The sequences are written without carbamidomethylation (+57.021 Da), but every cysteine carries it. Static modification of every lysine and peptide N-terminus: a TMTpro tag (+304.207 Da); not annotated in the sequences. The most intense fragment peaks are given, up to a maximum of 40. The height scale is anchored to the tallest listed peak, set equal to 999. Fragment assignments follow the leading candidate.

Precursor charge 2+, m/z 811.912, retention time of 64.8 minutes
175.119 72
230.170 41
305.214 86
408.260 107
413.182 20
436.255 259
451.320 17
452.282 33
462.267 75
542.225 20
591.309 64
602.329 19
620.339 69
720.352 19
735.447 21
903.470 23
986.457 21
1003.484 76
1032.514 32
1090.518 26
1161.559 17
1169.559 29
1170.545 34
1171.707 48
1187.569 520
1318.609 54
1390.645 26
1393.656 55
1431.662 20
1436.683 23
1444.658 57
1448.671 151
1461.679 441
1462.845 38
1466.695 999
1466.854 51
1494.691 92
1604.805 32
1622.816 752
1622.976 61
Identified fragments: y1+ = 175.119; cleaved tag = 305.214; a1+ = 408.260; int. PWE = 413.182; b1+ = 436.255; y4+ = 462.267; int. PWEE = 542.225; y5+ = 591.309; b3-H2O+ = 602.329; b3+ = 620.339; y6+ = 720.352; b5+ = 903.470; y8-NH3+ = 986.457; y8+ = 1003.484; b6+ = 1032.514; y9+ = 1090.518; b7+ = 1161.559; y10-H2O+ = 1169.559; y10-NH3+ = 1170.545; y10+ = 1187.569; prec+ = 1622.816
ID: MPSPWEESSIR, 99%
PTMs: only the fixed ones
Molecular formula: C65[13C]7H112N16[15N]2O22S
Matched intensity: 51%
Backbone bonds with an ion: 7 of 10
Protein match: Palmdelphin (Palmd, Q4KM62)
Position in protein: 348-358
Neutral mass: 1621.809 Da
Order not shown by the fragments: P4-W5, S8-I10

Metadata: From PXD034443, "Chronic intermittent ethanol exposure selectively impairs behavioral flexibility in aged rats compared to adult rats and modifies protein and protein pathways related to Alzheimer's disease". Species sampled: Rattus norvegicus. Sample conditions: material: hippocampus; time: young adult (8 weeks old at start); tmt mix: ethanol gavage and water gavage rats; fraction: 24. The proteins were cleaved with trypsin. Tandem mass spectra were obtained on Q Exactive HF.